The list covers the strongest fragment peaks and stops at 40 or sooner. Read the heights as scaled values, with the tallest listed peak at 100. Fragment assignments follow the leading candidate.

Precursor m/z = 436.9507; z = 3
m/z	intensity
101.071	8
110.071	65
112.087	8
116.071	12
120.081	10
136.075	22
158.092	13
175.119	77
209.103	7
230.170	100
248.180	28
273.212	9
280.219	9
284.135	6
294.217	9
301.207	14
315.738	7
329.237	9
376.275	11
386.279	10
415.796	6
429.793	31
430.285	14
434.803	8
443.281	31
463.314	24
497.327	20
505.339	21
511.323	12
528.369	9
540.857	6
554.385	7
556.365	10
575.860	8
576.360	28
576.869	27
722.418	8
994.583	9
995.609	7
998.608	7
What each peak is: y1+ = 175.119, y6+ = 722.418, b1++ = 294.217, b3++ = 386.279, b4++ = 429.793, b5++ = 511.323, y1-NH3+ = 158.092, immonium R-NH3 = 112.087, immonium Y = 136.075, whole tag = 230.170
Proposed peptide: [+229.1629]-K[+229.1629]AISYIR (secure)
Mods: a TMT 6/10/11-plex tag on the N-terminus and a TMT 6/10/11-plex tag on K1; Elemental formula: C55[13C]8H107N13[15N]2O14; Monoisotopic mass: 1307.8331 Da; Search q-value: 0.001; Protein's organism: Mus musculus; Order not fixed by the main ion series: A2-I3

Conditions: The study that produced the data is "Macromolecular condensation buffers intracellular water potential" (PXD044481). The specimen is from Mus musculus. Conditions of this sample: material: primary lung fibroblasts; tmt channels: control, hypoosmotic, hyperosmotic, low temperature, high temperature (duplicates) mixed in one run. The proteins had been digested by trypsin. Measured on Q Exactive (HCD).